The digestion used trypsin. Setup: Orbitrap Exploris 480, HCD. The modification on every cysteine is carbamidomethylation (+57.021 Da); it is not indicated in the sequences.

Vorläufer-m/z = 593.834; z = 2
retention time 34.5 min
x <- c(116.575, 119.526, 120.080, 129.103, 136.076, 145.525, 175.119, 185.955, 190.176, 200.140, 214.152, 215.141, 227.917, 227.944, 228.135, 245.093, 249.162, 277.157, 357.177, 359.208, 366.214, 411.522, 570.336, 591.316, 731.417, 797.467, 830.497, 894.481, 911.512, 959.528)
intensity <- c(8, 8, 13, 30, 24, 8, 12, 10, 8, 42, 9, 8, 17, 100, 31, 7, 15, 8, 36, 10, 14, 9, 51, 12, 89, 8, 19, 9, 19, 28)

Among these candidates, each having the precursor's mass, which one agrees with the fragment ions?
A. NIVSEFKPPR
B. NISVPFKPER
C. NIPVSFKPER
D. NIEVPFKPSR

Pick D, NIEVPFKPSR.

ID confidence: firm
What each peak is: 731.42 y6; 200.14 a2; 357.18 b3; 228.14 b2; 959.53 y8; 830.50 y7; 366.21 y6(2+); 120.08 imm. F; 175.12 y1; 359.21 y3